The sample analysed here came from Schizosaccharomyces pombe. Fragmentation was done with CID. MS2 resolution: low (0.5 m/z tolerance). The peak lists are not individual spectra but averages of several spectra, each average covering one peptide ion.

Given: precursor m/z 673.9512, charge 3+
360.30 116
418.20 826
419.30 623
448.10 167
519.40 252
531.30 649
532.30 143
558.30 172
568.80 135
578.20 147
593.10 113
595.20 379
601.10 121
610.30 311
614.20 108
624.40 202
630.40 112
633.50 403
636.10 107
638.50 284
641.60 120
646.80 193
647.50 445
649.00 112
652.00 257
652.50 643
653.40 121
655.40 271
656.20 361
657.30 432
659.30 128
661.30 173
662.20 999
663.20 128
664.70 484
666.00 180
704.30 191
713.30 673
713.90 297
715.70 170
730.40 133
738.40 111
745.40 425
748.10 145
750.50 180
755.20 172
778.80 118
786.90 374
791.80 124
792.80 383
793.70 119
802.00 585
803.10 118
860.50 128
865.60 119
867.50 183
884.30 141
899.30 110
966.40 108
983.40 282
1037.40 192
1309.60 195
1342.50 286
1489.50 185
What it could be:
1. GNEFFC(cam)EVDEDFIQDR (prob. 99%)
Mods: carbamidomethylation on C6; Chemical formula: C87H122N22O32S; Monoisotopic mass: 2018.8316 Da; Explained intensity: 46%; Bonds covered: 10 of 15; Organism: Schizosaccharomyces pombe; Residues whose order the peaks leave open: G1-E3, D9-E10, Q14-R16
Peaks accounted for:
418.20,y3
713.30,y11++
531.30,y4
802.00,b13++
745.40,b12++
633.50,y10++
792.80,b13-H2O++
595.20,b5
786.90,y12++
1342.50,b11
983.40,b8
519.40,y8++
624.40,y10-H2O++
1037.40,y8
704.30,y11-H2O++
1489.50,b12
661.30,y5-NH3
755.20,b6
448.10,b4
578.20,b5-NH3
532.30,y4 iso1
884.30,b7
568.80,y9++
860.50,y13++
614.20,b10++
966.40,b8-NH3